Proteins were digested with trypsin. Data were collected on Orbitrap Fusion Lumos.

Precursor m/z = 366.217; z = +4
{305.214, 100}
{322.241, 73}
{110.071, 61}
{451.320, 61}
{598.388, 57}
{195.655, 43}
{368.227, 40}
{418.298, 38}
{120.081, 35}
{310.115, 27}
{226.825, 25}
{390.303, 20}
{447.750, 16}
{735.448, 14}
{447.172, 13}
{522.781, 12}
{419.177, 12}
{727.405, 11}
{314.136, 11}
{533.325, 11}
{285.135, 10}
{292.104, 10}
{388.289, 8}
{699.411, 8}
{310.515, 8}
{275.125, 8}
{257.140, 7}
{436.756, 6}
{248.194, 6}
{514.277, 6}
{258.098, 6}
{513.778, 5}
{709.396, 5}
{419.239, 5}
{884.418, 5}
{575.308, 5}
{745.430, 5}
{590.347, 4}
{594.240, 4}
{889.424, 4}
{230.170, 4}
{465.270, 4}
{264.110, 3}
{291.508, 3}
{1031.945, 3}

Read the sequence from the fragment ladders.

Precursor at m/z 366.217 and 4+, hence neutral mass 1460.839 Da.

y ladder, read from the C-terminal end, beginning with water plus a proton (19.018):
y1 451.320: +432.302 = K(+304.21)
y2 598.388: +147.068 = F
y3 735.448: +137.060 = H
Delta mass, final y ion to intact peptide (MH+): 726.40 = residues not identified by this step

b ions, from the N-terminus, starting at a proton (1.007):
b1 418.298: +417.291 = L/I with the terminal +304.21
b2 533.325: +115.027 = D
b3 590.347: +57.022 = G
b4 727.405: +137.058 = H
How far from the last b ion to MH+ minus water? 716.43 = residues not identified by this step

Result: (tmtpro)-IDGHHFK(tmtpro), 1460.839 Da (calculated). Caveat: nothing in these steps tells L from I.

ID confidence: confident, 99%
Marked peaks:
110.07 H immonium
120.08 F immonium
257.14 internal HF-CO
275.13 internal HH
285.14 internal HF
291.51 y4+++
305.21 whole tag
310.12 internal DGH
310.52 y5+++
368.23 y3++
390.30 a1
418.30 b1
436.76 y4++
447.17 internal DGHH
451.32 y1
465.27 y5++
513.78 y6-H2O++
514.28 y6-H2O++ 13C
522.78 y6++
533.33 b2
590.35 b3
598.39 y2
699.41 a4
709.40 b4-H2O
727.41 b4
735.45 y3